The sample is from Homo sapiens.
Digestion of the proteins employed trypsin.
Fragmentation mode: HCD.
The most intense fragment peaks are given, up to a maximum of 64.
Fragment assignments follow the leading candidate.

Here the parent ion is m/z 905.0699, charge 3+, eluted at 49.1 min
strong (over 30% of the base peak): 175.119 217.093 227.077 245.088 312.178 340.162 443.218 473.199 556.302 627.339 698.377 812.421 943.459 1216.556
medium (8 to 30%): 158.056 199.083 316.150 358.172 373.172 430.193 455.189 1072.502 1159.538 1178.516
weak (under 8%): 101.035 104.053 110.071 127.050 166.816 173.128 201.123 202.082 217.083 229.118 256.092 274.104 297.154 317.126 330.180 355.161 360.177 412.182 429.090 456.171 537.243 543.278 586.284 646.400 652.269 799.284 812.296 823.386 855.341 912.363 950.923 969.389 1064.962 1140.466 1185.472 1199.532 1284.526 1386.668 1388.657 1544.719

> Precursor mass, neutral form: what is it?
2712.188 Da [(m/z − 1.00728) × 3].

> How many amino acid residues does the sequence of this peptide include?
The peptide is 26 residues long.

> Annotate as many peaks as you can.
175.119 y1
312.178 y2
443.218 y3
556.302 y4
627.339 y5
698.377 y6
812.421 y7
943.459 y8
1072.502 y9
1159.538 y10
1216.556 y11
1386.668 y13
1544.719 y15
1178.516 y22^2
101.035 b1
158.056 b2
245.088 b3
358.172 b4
473.199 b5
586.284 b6
1199.532 y11-NH3
227.077 b3-H2O
340.162 b4-H2O
455.189 b5-H2O
855.341 b9-NH3
217.093 a3
330.180 a4
173.128 int SL-CO
201.123 int SL
217.083 int SE
229.118 int LD
256.092 int GSE-H2O
274.104 int GSE
316.150 int SLD
317.126 int MNA
373.172 int GSLD
104.053 immonium M
110.071 immonium H

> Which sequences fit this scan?
[+43.0058]-GGSLDINDGHC[+57.0215]GTGLGSEMNAALMHR
Confidence: 0.99

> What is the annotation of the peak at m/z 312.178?
That's y2 at m/z 312.178, in other words the last 2 residues (HR), charge 1+.

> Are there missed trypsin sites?
No.